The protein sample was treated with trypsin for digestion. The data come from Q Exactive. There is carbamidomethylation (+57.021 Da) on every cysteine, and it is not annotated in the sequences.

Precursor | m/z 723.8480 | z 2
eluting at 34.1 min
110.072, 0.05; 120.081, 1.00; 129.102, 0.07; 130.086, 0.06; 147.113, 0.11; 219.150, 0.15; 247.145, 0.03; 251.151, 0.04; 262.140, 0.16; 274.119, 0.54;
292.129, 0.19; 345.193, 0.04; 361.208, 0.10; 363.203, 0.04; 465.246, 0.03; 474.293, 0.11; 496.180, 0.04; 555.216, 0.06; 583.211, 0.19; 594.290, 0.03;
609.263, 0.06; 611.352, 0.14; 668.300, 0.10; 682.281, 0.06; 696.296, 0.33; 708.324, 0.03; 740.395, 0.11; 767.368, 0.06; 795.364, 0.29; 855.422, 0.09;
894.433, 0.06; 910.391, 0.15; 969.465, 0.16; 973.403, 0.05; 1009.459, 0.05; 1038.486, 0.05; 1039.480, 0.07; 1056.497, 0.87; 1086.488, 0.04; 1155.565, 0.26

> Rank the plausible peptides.
GSFVSNDEHLVDK
Confidence: near certain

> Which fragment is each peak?
110.072 [imm. H], 120.081 [imm. F], 129.102 [y1-H2O], 130.086 [y1-NH3], 147.113 [y1], 219.150 [internal-FV-CO], 247.145 [internal-FV], 251.151 [internal-HL], 262.140 [y2], 274.119 [b3-H2O], 292.129 [b3], 361.208 [y3], 465.246 [internal-HLVD], 474.293 [y4], 496.180 [internal-NDEH], 611.352 [y5], 740.395 [y6], 855.422 [y7], 969.465 [y8], 973.403 [b9], 1038.486 [y9-H2O], 1039.480 [y9-NH3], 1056.497 [y9], 1086.488 [b10], 1155.565 [y10]

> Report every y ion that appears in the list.
y1, y2, y3, y4, y5, y6, y7, y8, y9 and y10.

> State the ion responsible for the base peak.
m/z 120.081 corresponds to imm. F, i.e. the immonium ion of phenylalanine.